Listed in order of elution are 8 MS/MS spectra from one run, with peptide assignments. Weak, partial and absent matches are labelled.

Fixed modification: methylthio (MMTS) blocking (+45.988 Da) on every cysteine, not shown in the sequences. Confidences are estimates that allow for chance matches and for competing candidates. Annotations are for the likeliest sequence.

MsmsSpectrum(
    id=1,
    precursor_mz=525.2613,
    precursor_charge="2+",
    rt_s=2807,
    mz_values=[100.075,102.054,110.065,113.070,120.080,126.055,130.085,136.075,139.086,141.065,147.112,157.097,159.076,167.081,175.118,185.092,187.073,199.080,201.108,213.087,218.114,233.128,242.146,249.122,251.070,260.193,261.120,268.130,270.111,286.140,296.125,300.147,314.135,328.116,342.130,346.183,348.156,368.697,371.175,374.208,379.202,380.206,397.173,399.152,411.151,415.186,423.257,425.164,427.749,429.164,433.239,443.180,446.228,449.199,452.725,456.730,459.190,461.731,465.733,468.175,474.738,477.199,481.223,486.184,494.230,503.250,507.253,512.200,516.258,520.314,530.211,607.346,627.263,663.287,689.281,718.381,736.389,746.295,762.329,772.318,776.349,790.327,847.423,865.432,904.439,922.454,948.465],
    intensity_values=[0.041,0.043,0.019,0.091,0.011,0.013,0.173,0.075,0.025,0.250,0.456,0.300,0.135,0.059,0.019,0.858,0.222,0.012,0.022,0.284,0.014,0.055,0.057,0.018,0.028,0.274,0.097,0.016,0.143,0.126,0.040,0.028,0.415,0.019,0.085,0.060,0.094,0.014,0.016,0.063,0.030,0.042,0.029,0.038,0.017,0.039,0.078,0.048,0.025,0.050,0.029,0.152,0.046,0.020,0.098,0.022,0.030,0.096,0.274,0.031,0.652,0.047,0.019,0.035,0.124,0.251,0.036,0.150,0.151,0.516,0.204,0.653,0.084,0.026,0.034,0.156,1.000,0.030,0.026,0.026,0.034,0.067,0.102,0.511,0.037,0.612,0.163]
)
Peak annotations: {"y_1": 147.11, "y_3": 423.26, "y_4": 520.31, "y_5": 607.35, "y_6": 736.39, "y_6++": 368.70, "y_7": 865.43, "y_8": 922.45, "y_8++": 461.73, "b_2": 185.09, "b_3": 314.14, "b_4": 443.18, "b_5": 530.21, "b_6": 627.26, "b_7": 790.33, "y_1-NH3": 130.09, "y_6-H2O": 718.38, "y_7-H2O": 847.42, "y_8-H2O": 904.44, "y_8-H2O++": 452.73, "b_2-H2O": 167.08, "b_3-H2O": 296.13, "b_4-H2O": 425.16, "b_5-H2O": 512.20, "b_7-H2O": 772.32, "a_1": 100.08, "a_2": 157.10, "a_3": 286.14, "a_4": 415.19, "a_7": 762.33, "precursor-H2O++": 516.26, "int. GE-CO": 159.08, "int. GE": 187.07, "int. SPY": 348.16, "int. PYI": 374.21, "int. ESPY": 477.20, "immonium E": 102.05, "immonium Y": 136.08}
Assignment: (+26)-TGEESPYIK
ID confidence: 0.80
Not ruled out: n/a

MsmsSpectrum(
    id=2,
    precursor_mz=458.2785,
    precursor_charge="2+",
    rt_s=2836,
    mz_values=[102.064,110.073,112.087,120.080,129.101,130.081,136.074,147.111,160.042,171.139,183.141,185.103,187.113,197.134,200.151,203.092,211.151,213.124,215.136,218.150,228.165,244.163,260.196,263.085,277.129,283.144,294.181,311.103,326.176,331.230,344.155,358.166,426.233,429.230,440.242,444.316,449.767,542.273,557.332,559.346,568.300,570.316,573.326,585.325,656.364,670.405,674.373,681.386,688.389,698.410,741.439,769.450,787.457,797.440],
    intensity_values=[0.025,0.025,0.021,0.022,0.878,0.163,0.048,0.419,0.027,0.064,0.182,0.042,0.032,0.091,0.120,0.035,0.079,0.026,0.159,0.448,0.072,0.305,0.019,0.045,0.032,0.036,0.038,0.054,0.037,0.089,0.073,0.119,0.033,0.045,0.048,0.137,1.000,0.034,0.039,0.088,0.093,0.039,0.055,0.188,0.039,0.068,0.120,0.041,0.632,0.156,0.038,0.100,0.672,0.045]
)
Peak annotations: {"y_1": 147.11, "y_2": 218.15, "y_3": 331.23, "y_4": 444.32, "y_5": 559.35, "y_6": 688.39, "y_7": 787.46, "b_5": 585.33, "b_6": 698.41, "b_7": 769.45, "y_1-H2O": 129.10, "b_5-NH3": 568.30, "b_6-NH3": 681.39, "a_5": 557.33, "precursor-NH3++": 449.77}
Assignment: KVEDLIAK
ID confidence: 0.99
Not ruled out: n/a
Matched intensity: 66%
Order taken from the database: none

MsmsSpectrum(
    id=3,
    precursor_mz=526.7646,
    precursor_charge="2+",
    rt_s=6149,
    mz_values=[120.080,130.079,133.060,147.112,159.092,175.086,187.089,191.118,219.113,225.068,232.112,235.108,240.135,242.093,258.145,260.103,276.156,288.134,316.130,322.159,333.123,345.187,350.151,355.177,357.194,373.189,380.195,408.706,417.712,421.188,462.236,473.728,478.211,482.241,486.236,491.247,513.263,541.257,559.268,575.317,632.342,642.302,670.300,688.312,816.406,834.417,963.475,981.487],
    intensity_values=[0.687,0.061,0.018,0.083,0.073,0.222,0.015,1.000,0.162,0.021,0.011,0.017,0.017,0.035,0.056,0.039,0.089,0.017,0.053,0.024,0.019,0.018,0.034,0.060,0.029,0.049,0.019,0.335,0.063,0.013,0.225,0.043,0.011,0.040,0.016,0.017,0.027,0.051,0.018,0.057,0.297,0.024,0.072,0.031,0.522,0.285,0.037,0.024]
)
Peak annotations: {"y_1": 147.11, "y_2": 276.16, "y_3": 462.24, "y_4": 575.32, "y_5": 632.34, "y_6": 834.42, "y_6++": 417.71, "y_7": 981.49, "y_7++": 491.25, "b_2": 219.11, "b_3": 421.19, "b_4": 478.21, "y_2-H2O": 258.15, "y_6-H2O": 816.41, "y_6-H2O++": 408.71, "y_7-H2O": 963.48, "y_7-H2O++": 482.24, "a_2": 191.12, "int. W(ox)G": 260.10, "int. WE-CO": 288.13, "int. WE": 316.13, "int. FW(ox)-CO": 322.16, "int. FW(ox)": 350.15, "int. GIW": 357.19, "int. W(ox)GI": 373.19, "int. GIWE": 486.24, "int. W(ox)GIW": 559.27, "immonium F": 120.08, "immonium W": 159.09}
Assignment: AFW(ox)GIWEK
ID confidence: 0.90
Not ruled out: n/a
Matched intensity: 85%
Order taken from the database: none

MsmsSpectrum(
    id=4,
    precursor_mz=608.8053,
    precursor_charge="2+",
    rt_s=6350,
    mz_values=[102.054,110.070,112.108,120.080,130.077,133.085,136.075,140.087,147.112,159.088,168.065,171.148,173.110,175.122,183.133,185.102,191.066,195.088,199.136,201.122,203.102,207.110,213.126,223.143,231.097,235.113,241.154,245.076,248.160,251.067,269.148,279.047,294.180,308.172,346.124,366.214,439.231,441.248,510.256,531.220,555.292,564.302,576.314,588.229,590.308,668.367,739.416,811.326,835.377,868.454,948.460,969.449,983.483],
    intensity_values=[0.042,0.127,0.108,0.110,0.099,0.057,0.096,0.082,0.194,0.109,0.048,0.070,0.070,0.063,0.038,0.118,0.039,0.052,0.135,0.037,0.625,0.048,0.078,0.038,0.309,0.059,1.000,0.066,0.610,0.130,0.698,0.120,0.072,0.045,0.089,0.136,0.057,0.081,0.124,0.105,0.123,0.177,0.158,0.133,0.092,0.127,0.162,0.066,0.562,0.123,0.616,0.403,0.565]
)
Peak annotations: {"y_1": 147.11, "y_2": 248.16, "y_4": 510.26, "y_7": 835.38, "y_8": 948.46, "b_2": 269.15, "b_5": 576.31, "b_8": 969.45, "a_2": 241.15, "int. GH": 195.09, "int. LGH": 308.17, "immonium E": 102.05, "immonium H": 110.07, "immonium F": 120.08}
Assignment: (+26)-ELLGHMFDTK
ID confidence: 0.85
Not ruled out: n/a
Matched intensity: 50%
Order taken from the database: E1-L2, G4-H5, F7-D8

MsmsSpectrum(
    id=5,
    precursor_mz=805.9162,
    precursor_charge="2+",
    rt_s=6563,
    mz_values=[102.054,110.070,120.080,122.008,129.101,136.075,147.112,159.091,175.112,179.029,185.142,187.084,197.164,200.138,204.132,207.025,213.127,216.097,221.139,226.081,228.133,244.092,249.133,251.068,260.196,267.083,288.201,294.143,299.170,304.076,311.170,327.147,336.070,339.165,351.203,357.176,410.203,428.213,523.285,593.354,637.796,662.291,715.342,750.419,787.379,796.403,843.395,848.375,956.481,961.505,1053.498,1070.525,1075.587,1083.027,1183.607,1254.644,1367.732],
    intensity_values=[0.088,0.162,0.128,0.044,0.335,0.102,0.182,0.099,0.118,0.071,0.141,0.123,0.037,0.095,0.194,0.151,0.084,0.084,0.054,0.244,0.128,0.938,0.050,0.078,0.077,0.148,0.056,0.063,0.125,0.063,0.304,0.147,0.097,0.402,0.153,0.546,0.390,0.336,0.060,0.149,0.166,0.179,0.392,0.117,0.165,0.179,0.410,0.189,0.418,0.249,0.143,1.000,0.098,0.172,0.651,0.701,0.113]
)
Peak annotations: {"y_1": 147.11, "y_2": 204.13, "y_3": 351.20, "y_6": 715.34, "y_7": 843.40, "y_8": 956.48, "y_9": 1070.53, "y_10": 1183.61, "y_11": 1254.64, "y_12": 1367.73, "b_2": 244.09, "b_3": 357.18, "b_4": 428.21, "y_1-H2O": 129.10, "y_9-NH3": 1053.50, "b_2-H2O": 226.08, "b_3-H2O": 339.17, "b_4-H2O": 410.20, "b_5-H2O": 523.29, "b_7-H2O": 750.42, "a_1": 102.05, "a_2": 216.10, "int. NI-CO": 200.14, "int. NI": 228.13, "int. NIA": 299.17, "immonium F": 120.08, "immonium Y": 136.08}
Assignment: Q(deam)NIALNLQSYNFGK
ID confidence: 0.95
Not ruled out: n/a
Matched intensity: 70%
Order taken from the database: Q1-N2, S9-N11

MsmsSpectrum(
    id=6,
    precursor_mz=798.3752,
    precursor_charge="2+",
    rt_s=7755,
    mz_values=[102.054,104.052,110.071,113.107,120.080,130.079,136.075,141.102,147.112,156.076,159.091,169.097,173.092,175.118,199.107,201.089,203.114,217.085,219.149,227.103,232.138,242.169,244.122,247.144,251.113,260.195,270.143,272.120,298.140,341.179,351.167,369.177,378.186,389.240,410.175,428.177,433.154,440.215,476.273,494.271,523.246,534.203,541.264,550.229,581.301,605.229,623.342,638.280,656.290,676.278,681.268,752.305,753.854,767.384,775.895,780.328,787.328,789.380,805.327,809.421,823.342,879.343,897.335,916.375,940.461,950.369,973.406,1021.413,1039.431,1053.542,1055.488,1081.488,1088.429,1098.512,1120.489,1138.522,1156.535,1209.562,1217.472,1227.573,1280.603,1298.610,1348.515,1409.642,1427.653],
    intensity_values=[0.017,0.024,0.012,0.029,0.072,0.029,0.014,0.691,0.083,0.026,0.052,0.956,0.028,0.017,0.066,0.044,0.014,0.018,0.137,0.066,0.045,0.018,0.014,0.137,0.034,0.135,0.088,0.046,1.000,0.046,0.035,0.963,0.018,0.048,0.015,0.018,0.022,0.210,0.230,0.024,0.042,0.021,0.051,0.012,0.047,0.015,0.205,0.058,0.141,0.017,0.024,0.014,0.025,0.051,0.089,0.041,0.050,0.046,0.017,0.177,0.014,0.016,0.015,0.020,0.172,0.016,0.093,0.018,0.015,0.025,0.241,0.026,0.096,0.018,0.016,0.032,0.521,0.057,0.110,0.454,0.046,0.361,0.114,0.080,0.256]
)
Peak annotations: {"y_1": 147.11, "y_2": 260.20, "y_3": 389.24, "y_4": 476.27, "y_5": 623.34, "y_6": 809.42, "y_7": 940.46, "y_8": 1055.49, "y_9": 1156.54, "y_10": 1227.57, "y_11": 1298.61, "y_12": 1427.65, "b_2": 169.10, "b_3": 298.14, "b_4": 369.18, "b_5": 440.22, "b_6": 541.26, "b_7": 656.29, "b_8": 787.33, "b_9": 973.41, "b_10": 1120.49, "y_9-H2O": 1138.52, "y_10-H2O": 1209.56, "y_11-H2O": 1280.60, "y_12-H2O": 1409.64, "b_4-H2O": 351.17, "b_6-H2O": 523.25, "b_7-H2O": 638.28, "a_2": 141.10, "a_3": 270.14, "a_4": 341.18, "int. AT": 173.09, "int. AE": 201.09, "int. DMW": 433.15, "int. TDMW": 534.20, "int. WFSE": 550.23, "immonium E": 102.05, "immonium M": 104.05, "immonium F": 120.08, "immonium W": 159.09}
Assignment: (+26)-AAEAATDMWFSELK
ID confidence: 0.90
Not ruled out: n/a
Matched intensity: 82%
Order taken from the database: A1-A2

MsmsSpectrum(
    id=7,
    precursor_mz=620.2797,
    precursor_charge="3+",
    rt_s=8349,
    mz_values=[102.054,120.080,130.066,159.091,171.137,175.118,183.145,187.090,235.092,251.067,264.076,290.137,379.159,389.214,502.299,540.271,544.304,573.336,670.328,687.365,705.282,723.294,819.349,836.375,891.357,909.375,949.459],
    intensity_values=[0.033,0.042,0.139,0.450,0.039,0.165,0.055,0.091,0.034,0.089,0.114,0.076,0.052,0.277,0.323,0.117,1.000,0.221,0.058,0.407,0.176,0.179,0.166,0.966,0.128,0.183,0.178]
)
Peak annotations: {"y_1": 175.12, "y_3": 389.21, "y_4": 502.30, "y_5": 573.34, "y_7": 836.38, "y_8": 949.46, "b_3": 379.16, "b_6": 723.29, "b_7": 909.38, "y_7-NH3": 819.35, "b_6-H2O": 705.28, "b_7-H2O": 891.36, "immonium E": 102.05, "immonium W": 159.09}
Assignment: QYSQSEWICNALVDR selected as M+1
ID confidence: 0.99
Not ruled out: n/a
Matched intensity: 61%
Order taken from the database: Q1-S3, Q4-E6, C9-N10, V13-D14

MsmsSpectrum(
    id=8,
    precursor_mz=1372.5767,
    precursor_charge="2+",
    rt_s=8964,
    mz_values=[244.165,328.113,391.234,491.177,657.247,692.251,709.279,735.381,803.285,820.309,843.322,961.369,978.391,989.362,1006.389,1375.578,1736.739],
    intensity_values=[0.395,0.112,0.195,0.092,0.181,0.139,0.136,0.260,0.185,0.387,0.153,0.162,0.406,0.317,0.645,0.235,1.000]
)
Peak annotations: {"y_2": 244.17, "y_3": 391.23, "y_6": 735.38, "y_11": 1375.58, "y_14": 1736.74, "b_4": 491.18, "b_6": 692.25, "b_7": 820.31, "b_8": 1006.39, "b_7-NH3": 803.29, "b_8-NH3": 989.36, "a_8": 978.39, "int. PDD": 328.11, "int. PDDSNQ": 657.25}
Assignment: YPDDSNQWPYTFTCQDGTWFPK selected as M+2
ID confidence: 0.90
Not ruled out: n/a
Matched intensity: 91%
Order taken from the database: Y1-D4, S5-N6, P9-T11, F12-D16, G17-W19, P21-K22

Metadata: Organism(s): Heligmosomoides polygyrus bakeri. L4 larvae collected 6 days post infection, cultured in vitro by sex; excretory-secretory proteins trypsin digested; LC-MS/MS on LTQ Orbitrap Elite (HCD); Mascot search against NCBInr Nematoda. Proteolysis: trypsin. MS instrument: LTQ Orbitrap Elite.